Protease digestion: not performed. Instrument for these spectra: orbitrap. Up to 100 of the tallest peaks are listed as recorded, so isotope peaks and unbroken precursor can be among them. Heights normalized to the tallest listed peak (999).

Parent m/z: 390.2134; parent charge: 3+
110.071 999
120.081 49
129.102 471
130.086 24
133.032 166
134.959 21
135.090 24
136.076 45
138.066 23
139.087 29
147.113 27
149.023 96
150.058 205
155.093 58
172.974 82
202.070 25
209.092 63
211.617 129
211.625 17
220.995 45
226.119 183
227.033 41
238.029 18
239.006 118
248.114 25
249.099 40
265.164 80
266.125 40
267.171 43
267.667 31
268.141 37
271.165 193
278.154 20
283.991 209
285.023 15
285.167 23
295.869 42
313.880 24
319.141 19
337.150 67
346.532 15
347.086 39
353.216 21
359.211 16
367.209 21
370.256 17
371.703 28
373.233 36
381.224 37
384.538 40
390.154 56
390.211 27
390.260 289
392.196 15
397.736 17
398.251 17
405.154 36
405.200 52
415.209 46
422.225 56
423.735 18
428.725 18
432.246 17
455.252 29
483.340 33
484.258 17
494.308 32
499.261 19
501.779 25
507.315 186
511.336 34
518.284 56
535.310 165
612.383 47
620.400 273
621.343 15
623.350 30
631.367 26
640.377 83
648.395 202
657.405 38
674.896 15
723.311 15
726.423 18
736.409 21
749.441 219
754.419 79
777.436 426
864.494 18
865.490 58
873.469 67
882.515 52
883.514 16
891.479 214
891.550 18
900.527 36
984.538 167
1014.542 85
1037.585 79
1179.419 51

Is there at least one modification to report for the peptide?
None.

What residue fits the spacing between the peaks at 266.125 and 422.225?
A gap of 156.100 fits arginine (R), residue mass 156.101.

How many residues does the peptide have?
A total of 9 residues.

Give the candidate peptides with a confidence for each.
HQRLLENKM
Conf.: 0.99

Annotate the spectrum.
150.058: y1 | 278.154: y2 | 392.196: y3 | 266.125: b2 | 422.225: b3 | 211.617: b3++ | 535.310: b4 | 648.395: b5 | 777.436: b6 | 891.479: b7 | 1014.542: y8-NH3 | 248.114: b2-H2O | 249.099: b2-NH3 | 405.200: b3-NH3 | 518.284: b4-NH3 | 631.367: b5-NH3 | 873.469: b7-H2O | 501.779: b8-NH3++ | 507.315: a4 | 620.400: a5 | 749.441: a6 | 384.538: precursor-NH3+++ | 390.211: precursor+++ | 398.251: internal QRL | 511.336: internal QRLL | 110.071: Imm-H

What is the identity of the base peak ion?
m/z 110.071 is due to Imm-H, that is, the immonium ion of histidine.